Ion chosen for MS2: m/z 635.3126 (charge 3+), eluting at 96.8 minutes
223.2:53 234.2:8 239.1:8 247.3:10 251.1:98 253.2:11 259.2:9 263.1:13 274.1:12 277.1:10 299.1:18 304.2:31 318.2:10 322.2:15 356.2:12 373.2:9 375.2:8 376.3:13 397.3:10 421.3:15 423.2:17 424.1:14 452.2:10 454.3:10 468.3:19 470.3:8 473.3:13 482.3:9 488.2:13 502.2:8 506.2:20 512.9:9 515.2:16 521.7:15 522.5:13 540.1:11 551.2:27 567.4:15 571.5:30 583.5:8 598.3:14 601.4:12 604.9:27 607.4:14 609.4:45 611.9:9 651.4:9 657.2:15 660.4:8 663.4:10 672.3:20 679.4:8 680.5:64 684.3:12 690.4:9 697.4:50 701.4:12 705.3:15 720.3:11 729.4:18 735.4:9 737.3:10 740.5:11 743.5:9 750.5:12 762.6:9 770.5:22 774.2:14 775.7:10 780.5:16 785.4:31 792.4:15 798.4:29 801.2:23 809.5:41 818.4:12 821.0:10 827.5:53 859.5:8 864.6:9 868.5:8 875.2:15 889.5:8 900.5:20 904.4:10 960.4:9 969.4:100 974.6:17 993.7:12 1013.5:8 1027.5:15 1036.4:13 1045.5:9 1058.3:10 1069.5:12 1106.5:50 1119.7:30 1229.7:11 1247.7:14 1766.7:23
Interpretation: HLAVFETHC(+57.02)EAGTYIR - confident, 99%
Formula: C84H126N24O25S
Calculated monoisotopic mass: 1902.9047 Da
Mass error: +5.9 ppm
Intensity explained: 43%
Precursor neutral mass: 1902.916 Da
Fragment assignments:
* 223.2 = a2
* 234.2 = b2-NH3
* 251.1 = b2
* 304.2 = b3-H2O
* 322.2 = b3
* 421.3 = b4
* 468.3 = b8²⁺
* 609.4 = y5
* 663.4 = y6-NH3
* 679.4 = b6-H2O
* 680.5 = y6
* 697.4 = b6
* 770.5 = a7
* 780.5 = b7-H2O
* 792.4 = y13²⁺ or y7-NH3
* 798.4 = b7
* 809.5 = y7
* 827.5 = y14²⁺
* 969.4 = y8
* 1106.5 = y9
* 1766.7 = y15

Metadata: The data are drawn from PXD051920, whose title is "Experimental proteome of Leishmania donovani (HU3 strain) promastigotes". Sample source (organism): Leishmania donovani. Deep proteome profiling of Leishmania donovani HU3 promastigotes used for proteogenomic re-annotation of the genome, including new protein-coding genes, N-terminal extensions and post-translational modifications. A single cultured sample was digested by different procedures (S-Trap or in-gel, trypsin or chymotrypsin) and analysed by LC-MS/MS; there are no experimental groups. Mid-log promastigotes lysed in SDS/urea buffer; S-Trap trypsin digestion or short-run SDS-PAGE in-gel digestion with trypsin or chymotrypsin; C18 desalting; nanoLC (180 min gradient, C18) on LTQ-Orbitrap Velos Pro, top-20 DDA with dynamic exclusion. Proteolysis: trypsin. Measured on LTQ Orbitrap Velos. Fragments were measured at unit resolution, so match them within 0.5 m/z.